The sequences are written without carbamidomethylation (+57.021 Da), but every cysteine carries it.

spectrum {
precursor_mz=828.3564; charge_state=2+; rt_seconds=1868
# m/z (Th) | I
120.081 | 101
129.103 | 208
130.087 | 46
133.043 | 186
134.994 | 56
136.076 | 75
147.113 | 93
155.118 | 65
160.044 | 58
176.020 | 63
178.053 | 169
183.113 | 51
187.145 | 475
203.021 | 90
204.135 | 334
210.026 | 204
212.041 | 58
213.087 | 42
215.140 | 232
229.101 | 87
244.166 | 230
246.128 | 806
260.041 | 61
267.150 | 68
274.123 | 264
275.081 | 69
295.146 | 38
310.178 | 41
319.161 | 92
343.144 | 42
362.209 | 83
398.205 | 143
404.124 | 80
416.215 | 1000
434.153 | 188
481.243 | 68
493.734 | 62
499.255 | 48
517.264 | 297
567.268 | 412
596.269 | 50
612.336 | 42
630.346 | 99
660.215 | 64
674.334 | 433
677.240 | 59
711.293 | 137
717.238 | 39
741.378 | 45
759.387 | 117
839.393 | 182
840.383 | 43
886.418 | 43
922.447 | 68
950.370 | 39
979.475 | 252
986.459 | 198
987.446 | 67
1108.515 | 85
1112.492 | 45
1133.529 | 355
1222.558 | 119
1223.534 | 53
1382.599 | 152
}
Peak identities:
147.11: y1
204.14: y2
319.16: y3
416.22: y4
517.26: y5
630.35: y6
759.39: y7
922.45: y8
979.48: y9
1108.52: y10
1222.56: y11
1382.60: y12
274.12: b2
434.15: b3
677.24: b5
129.10: y1-H2O
130.09: y1-NH3
398.21: y4-H2O
499.26: y5-H2O
612.34: y6-H2O
741.38: y7-H2O
660.22: b5-NH3
717.24: b6-NH3
133.04: a1
246.13: a2
187.15: LT-CO internal
213.09: PD internal
215.14: LT internal
275.08: CN internal
404.12: CNE internal
136.08: Imm-Y
Matches:
* CLCNEGYELTPDGK [confident]
Modifications: only the fixed ones; Chemical formula: C68H106N18O26S2; Theoretical neutral mass: 1654.6967 Da; Error: +0.9 ppm; Backbone bonds with an ion: 12 of 13; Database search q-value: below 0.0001; Protein match: Fibrillin-2 (FBN2, P35556); Protein positions: 1999-2012; Species: Homo sapiens; Precursor neutral mass: 1654.698 Da

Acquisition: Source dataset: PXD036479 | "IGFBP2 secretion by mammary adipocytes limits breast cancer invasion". Taxonomy: Homo sapiens. The peptides come from proteins digested with trypsin. Mass spectrometer: Q Exactive HF. Fragmentation method: HCD.